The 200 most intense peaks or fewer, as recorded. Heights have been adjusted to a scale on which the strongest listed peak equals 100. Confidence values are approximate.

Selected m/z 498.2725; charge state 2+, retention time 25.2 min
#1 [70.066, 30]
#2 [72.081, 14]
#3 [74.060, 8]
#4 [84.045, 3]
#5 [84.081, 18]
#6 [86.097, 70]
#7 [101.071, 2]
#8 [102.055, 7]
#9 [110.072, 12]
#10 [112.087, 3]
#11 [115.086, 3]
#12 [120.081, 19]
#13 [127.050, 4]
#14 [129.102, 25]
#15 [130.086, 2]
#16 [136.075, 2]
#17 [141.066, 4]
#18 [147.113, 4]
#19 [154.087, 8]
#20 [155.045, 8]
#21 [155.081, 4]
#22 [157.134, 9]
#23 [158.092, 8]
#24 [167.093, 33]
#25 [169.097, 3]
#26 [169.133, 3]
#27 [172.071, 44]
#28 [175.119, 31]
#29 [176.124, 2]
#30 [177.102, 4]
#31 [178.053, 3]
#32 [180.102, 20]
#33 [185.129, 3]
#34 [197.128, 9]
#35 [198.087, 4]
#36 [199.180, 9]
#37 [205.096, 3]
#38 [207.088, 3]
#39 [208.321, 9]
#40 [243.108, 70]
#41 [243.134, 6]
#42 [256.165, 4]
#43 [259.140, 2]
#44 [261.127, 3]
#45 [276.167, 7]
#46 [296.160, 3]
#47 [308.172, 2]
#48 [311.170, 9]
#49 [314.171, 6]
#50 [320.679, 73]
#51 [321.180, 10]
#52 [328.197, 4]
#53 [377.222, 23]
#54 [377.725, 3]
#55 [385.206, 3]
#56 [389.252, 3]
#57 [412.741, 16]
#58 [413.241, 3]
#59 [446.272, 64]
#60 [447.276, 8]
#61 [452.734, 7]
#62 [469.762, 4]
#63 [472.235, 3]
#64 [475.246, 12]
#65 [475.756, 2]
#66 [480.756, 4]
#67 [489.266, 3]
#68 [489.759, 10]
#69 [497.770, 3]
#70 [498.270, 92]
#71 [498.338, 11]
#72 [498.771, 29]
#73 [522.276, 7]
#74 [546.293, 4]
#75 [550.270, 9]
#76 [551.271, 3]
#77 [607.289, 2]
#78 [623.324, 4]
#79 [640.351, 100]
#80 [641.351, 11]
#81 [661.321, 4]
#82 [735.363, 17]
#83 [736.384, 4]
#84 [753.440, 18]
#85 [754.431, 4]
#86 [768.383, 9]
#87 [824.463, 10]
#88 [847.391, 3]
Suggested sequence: GNAIH[+57.0215]GLTR
Confidence in the match: 0.90
Runners-up: n/a
Elemental formula: C41H70N16O13
Monoisotopic mass: 994.5308 Da
Matched intensity: 67%
Backbone bonds with an ion: 8 of 8
Organism: Amycolatopsis mediterranei
Order not fixed by the main ion series: none
Peak labels: 74.06 is imm(T), 86.10 is imm(L/I), 110.07 is imm(H), 112.09 is imm(R-NH3), 155.05 is b2-NH3, 157.13 is internal AI-CO, 158.09 is y1-NH3, 172.07 is b2, 175.12 is y1, 176.12 is y1 M+1, 185.13 is internal AI, 243.11 is b3, 259.14 is y2-NH3, 276.17 is y2, 308.17 is internal IH[+57.0215], 320.68 is y5++, 321.18 is y5++ M+1, 377.22 is y6++, 377.73 is y6++ M+1, 389.25 is y3, 412.74 is y7++, 413.24 is y7++ M+1, 446.27 is y4, 447.28 is y4 M+1, 469.76 is y8++, 489.27 is precursor-H2O++, 489.76 is precursor-NH3++, 498.27 is precursor++, 498.77 is precursor++ M+1, 522.28 is a5, 550.27 is b5, 551.27 is b5 M+1, 607.29 is b6, 623.32 is y5-NH3, 640.35 is y5, 641.35 is y5 M+1, 753.44 is y6

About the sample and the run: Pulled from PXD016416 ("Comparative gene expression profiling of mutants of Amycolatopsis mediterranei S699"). Material from Amycolatopsis mediterranei S699 was analysed. The proteins had been digested by trypsin. MS/MS acquired on Q Exactive.